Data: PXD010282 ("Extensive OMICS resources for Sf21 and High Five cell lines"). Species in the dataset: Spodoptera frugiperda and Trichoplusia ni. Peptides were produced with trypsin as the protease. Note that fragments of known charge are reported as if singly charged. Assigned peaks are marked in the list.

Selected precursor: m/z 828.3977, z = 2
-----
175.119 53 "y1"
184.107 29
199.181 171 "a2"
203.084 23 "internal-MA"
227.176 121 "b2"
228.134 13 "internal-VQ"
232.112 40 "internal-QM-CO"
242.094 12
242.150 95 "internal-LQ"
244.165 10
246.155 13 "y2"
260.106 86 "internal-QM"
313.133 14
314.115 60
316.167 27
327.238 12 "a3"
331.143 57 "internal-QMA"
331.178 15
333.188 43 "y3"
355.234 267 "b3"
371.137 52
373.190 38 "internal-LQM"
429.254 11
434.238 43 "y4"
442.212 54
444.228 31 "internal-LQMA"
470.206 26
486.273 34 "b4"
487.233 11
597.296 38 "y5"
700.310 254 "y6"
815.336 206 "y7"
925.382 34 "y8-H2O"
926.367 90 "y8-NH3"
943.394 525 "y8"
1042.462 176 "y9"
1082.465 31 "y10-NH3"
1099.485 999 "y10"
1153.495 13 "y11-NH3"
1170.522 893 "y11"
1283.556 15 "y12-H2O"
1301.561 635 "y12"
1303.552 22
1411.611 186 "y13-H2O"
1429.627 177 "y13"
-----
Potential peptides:
1. LLQMAGVQDCYTSAR (confidence 99%)
PTMs: none
Molecular formula: C69H114N20O23S2
Calculated mass: 1654.7807 Da
Mass error: +0.1 ppm
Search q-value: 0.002
Observed mass: 1654.781 Da
Order not fixed by the main ion series: none